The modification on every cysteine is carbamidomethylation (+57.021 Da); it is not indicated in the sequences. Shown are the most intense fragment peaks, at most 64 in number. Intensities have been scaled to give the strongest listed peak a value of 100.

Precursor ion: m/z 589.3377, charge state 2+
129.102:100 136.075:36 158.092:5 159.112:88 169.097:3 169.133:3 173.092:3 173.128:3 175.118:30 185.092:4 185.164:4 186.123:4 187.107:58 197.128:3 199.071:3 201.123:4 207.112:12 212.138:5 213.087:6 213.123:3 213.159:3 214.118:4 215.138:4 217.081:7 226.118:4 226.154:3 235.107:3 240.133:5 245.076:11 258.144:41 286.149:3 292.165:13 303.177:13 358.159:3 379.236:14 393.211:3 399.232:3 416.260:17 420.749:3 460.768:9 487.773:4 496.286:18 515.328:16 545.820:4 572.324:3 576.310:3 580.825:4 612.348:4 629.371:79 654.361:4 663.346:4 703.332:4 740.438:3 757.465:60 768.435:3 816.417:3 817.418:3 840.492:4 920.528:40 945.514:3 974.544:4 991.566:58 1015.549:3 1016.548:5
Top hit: SVAYKNVIGAR (0.99)
Mods: none | Precursor error: -0.6 ppm | Intensity explained: 76% | Backbone bonds with an ion: 9 of 10 | Protein: 14-3-3 protein epsilon (YWHAE, P62258) | Residues: 46-56 | Residues whose order the peaks leave open: G9-A10
Peak annotations: 136.075 Y immonium | 158.092 y1-NH3 | 159.112 a2 | 169.097 b2-H2O | 175.118 y1 | 185.164 internal-VI-CO | 186.123 internal-NV-CO | 187.107 b2 | 207.112 internal-AY-CO | 213.159 internal-VI | 214.118 internal-NV | 235.107 internal-AY | 240.133 b3-H2O | 258.144 b3 | 286.149 y3-NH3 | 292.165 internal-YK | 303.177 y3 | 379.236 y7++ | 399.232 y4-NH3 | 416.260 y4 | 460.768 y8++ | 487.773 y9-NH3++ | 496.286 y9++ | 515.328 y5 | 545.820 y10++ | 580.825 parent-NH3++ | 612.348 y6-NH3 | 629.371 y6 | 663.346 b6 | 740.438 y7-NH3 | 757.465 y7 | 920.528 y8 | 974.544 y9-NH3 | 991.566 y9

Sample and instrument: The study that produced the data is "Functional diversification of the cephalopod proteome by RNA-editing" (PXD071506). The study's record names Homo sapiens and Doryteuthis pealeii. Cleaved with trypsin. Instrument: Orbitrap Exploris 480, HCD.